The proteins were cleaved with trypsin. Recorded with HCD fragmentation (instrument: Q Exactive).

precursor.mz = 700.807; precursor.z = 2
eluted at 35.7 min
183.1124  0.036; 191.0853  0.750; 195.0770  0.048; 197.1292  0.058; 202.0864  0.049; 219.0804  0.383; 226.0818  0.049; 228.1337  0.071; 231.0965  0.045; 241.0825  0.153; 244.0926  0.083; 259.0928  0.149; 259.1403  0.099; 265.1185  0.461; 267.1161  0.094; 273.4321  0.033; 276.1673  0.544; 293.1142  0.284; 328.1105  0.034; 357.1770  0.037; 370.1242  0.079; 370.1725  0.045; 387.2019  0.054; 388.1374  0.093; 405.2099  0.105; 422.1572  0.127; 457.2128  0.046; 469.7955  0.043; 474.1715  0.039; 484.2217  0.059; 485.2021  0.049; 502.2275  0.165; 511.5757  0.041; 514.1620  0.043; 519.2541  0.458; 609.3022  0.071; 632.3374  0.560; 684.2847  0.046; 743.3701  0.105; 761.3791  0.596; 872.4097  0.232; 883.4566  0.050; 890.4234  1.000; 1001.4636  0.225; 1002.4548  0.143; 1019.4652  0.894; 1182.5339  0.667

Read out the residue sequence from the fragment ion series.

For precursor m/z 700.807 and charge 2+: neutral mass 1399.599 Da.

The y-ion series, read from the C-terminus, with a start of 19.018 (water plus a proton):
y2 276.1673: +257.1495 = possibly E + K, or R + T (order not shown)
y3 405.2099: +129.0426 = E
y4 519.2541: +114.0442 = N
y5 632.3374: +113.0833 = L/I
y6 761.3791: +129.0417 = E
y7 890.4234: +129.0443 = E
y8 1019.4652: +129.0418 = E
y9 1182.5339: +163.0687 = Y
What remains between the final y ion and the whole peptide (MH+)? 218.07 = possibly A + M(+15.99), or M + S (order not shown)

Partial sequence: [gap 218.07]YEEELNE[gap 257.1495]. Read L as L or I.

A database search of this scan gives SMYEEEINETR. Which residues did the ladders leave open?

SM accounts for the 218.07 gap (calc. 218.073).
TR accounts for the 257.1495 gap (calc. 257.149).
Total: 1399.593 Da calculated, 1399.599 Da from the precursor.

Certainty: 99%
Fragment assignments: a2 (191.0853), b2 (219.0804), internal NE-H2O (226.0818), internal IN (228.1337), internal ET (231.0965), internal EE-H2O (241.0825), internal NE (244.0926), internal EE (259.0928), y2-NH3 (259.1403), internal YE-CO (265.1185), y2 (276.1673), internal YE (293.1142), internal EIN (357.1770), internal EEE-H2O (370.1242), y3-H2O (387.2019), internal EEE (388.1374), y3 (405.2099), internal YEE (422.1572), y4-NH3 (502.2275), y4 (519.2541), y5 (632.3374), y6-H2O (743.3701), y6 (761.3791), y7-H2O (872.4097), y7 (890.4234), y8-H2O (1001.4636), y8 (1019.4652), y9 (1182.5339)